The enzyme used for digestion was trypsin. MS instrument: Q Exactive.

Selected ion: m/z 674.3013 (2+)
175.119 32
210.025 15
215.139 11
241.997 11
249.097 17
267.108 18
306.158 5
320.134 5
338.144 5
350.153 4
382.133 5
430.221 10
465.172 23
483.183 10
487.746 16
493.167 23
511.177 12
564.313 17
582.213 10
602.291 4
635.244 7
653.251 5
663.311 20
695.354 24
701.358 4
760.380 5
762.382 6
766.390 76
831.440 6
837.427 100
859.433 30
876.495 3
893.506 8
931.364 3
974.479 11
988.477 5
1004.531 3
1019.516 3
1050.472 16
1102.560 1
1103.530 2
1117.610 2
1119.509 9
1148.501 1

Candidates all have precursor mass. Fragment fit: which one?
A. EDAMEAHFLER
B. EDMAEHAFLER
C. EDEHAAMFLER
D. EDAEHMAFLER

C - EDEHAAMFLER.

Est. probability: 99%
Peak identities:
175.119 → y(1)+
564.313 → y(4)+
695.354 → y(5)+
766.390 → y(6)+
837.427 → y(7)+
974.479 → y(8)+
487.746 → y(8)++
1103.530 → y(9)+
511.177 → b(4)+
582.213 → b(5)+
653.251 → b(6)+
931.364 → b(8)+
493.167 → b(4)-H2O+
635.244 → b(6)-H2O+
483.183 → a(4)+
249.097 → internal EH-H2O
267.108 → internal EH
320.134 → internal EHA-H2O
338.144 → internal EHA
350.153 → internal AMF
382.133 → internal DEH